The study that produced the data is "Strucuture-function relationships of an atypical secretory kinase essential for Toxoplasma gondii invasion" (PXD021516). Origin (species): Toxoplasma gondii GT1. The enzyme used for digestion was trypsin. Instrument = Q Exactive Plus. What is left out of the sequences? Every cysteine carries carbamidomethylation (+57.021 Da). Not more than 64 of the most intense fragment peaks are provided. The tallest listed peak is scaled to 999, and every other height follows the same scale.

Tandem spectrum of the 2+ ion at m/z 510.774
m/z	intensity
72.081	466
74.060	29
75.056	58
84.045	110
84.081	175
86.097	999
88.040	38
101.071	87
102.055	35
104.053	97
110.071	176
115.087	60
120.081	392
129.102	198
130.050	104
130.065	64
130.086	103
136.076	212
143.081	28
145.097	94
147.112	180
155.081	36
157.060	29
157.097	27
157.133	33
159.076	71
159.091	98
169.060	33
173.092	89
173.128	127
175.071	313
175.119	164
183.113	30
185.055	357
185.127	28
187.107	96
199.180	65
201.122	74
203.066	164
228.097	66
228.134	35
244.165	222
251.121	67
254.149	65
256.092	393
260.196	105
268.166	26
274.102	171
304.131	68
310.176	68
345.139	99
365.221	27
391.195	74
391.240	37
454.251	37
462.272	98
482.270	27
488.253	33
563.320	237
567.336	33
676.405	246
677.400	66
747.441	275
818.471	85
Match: DSAALTAMLK - firm
Chemical formula: C43H77N11O15S; Explained intensity: 60%; Bonds covered: 8 of 9; Neutral mass: 1019.533 Da
Peak labels:
- 74.060: Imm-T
- 84.081: Imm-K-NH3
- 86.097: Imm-L/I
- 88.040: a1
- 104.053: Imm-M
- 115.087: int(AA-CO)
- 129.102: y1-H2O
- 130.086: y1-NH3
- 143.081: int(AA)
- 145.097: int(TA-CO)
- 147.112: y1
- 155.081: int(TA-H2O)
- 157.133: int(AL-CO)
- 159.076: int(SA)
- 173.092: int(TA)
- 175.071: a2
- 185.055: b2-H2O
- 185.127: int(AL)
- 203.066: b2
- 256.092: b3-H2O
- 260.196: y2
- 274.102: b3
- 304.131: int(TAM)
- 345.139: b4
- 365.221: y7-H2O²⁺
- 391.240: y3
- 462.272: y4
- 563.320: y5
- 676.405: y6
- 747.441: y7
- 818.471: y8